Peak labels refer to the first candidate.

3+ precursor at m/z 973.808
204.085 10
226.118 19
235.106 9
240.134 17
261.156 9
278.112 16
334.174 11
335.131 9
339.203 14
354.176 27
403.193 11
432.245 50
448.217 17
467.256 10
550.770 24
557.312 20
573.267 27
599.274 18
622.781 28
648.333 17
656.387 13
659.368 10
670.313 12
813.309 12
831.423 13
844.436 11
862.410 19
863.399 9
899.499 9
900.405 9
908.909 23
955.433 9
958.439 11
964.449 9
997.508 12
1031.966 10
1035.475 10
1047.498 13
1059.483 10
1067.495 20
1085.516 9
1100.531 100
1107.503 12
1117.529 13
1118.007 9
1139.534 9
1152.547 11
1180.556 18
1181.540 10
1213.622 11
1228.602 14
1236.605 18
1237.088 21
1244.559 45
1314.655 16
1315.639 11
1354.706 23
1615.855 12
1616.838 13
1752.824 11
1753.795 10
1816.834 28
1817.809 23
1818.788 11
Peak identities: 432.245 is y4, 1244.559 is y11, 622.781 is y11++, 1816.834 is y16, 573.267 is int. PISGW[+31.9898], 354.176 is int. NPAA, 908.909 is y16++, 1067.495 is y19++, 1236.605 is y23++, 1180.556 is y11-CH4SO, 599.274 is b6-NH3, 448.217 is b4, 240.134 is int. PAA, 339.203 is int. PAAV, 670.313 is b7-NH3, 1107.503 is y10, 1752.824 is y16-CH4SO, 1152.547 is y21++, 334.174 is b3, 958.439 is y17++, 1031.966 is y18++, 335.131 is int. GYN, 900.405 is y16-NH3++
Peptide call: IGYNPAAVAFVPISGW[+31.9898]HGDNM[+15.9949]LEPSTK
Posterior probability: 0.35
Observed mass: 2918.402 Da

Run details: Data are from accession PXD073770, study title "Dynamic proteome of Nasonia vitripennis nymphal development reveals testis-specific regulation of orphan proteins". Source organism: Nasonia vitripennis. Protein digestion was performed with trypsin. Data were collected on Q Exactive HF.